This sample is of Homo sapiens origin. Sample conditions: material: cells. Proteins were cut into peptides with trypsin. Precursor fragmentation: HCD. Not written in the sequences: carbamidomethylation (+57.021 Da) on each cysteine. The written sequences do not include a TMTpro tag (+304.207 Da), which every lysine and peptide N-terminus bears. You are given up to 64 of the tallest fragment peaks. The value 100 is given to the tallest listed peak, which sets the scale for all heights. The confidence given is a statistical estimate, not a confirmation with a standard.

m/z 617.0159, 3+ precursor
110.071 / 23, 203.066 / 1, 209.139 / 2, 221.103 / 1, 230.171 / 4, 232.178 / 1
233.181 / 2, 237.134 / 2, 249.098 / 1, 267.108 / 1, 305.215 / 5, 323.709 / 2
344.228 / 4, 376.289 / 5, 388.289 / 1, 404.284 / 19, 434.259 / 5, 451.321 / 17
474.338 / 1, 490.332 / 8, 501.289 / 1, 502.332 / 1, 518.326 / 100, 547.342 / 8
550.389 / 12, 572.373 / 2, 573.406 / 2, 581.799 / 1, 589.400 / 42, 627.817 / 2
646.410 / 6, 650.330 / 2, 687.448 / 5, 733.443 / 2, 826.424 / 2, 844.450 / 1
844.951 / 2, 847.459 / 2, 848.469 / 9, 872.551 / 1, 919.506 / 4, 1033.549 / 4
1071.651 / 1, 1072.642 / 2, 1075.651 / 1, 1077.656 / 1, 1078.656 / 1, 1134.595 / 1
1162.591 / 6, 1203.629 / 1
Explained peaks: y(1) (451.321), y(2) (550.389), y(3) (687.448), y(3)(2+) (344.228), y(6)(2+) (501.289), y(8) (1203.629), b(1) (434.259), b(2) (547.342), b(3) (646.410), b(4) (733.443), b(5) (848.469), b(6) (919.506), b(7) (1033.549), b(8) (1162.591), b(9)(2+) (650.330), a(8) (1134.595), Imm-H (110.071), intact tag (305.215)
Rank 1: ELVSDANQ(deam)HVK
Estimated confidence: 0.80
Lower-ranked matches: ELVSDAN(deam)QHVK (confidence 0.15)
These differ only in where the modification sits.
Neutral mass: 1848.026 Da